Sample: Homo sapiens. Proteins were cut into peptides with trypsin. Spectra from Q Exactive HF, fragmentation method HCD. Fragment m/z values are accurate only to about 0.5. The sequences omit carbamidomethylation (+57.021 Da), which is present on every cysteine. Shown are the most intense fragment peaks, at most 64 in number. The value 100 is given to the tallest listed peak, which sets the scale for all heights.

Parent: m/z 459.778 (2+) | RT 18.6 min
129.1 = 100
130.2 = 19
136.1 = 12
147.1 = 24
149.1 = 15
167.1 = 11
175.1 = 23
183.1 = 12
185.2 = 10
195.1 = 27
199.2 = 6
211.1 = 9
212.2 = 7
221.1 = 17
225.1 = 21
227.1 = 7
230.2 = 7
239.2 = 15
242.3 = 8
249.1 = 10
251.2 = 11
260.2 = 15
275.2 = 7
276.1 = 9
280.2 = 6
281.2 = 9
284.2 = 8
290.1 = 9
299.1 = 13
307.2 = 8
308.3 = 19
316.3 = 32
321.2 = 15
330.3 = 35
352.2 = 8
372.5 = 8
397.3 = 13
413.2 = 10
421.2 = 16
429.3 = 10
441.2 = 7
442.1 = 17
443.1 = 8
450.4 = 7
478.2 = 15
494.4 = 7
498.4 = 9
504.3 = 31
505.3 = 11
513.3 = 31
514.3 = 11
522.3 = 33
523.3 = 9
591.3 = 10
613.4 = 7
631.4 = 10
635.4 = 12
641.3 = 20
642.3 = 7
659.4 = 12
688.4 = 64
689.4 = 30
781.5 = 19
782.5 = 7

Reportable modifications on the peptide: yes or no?
Negative.

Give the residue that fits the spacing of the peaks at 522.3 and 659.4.
A difference of 137.1 is observed; it matches histidine (H), residue mass 137.1.

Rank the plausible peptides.
HGILTHLK - 99%

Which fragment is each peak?
y1-H2O+ (129.1), y1+ (147.1), a2+ (167.1), b2+ (195.1), y2+ (260.2), a3+ (280.2), b3-H2O+ (290.1), b3+ (308.3), b6++ (330.3), y3+ (397.3), b4+ (421.2), a5+ (494.4), y4+ (498.4), b5-H2O+ (504.3), b5-H2O+ isotope (505.3), b5+ (522.3), b5+ isotope (523.3), b6-H2O+ (641.3), b6-H2O+ isotope (642.3), b6+ (659.4), y7+ (781.5), y7+ isotope (782.5)

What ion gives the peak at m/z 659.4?
Assignment for m/z 659.4: b6+, i.e. the first 6 residues (HGILTH), charge 1+.

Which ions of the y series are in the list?
y1, y2, y3, y4 and y7.

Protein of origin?
Methionine synthase reductase (MTRR, Q9UBK8), residues 599 to 606.

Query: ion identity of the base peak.
m/z 129.1: y1-H2O+, the last residue (K), charge 1+ after loss of water.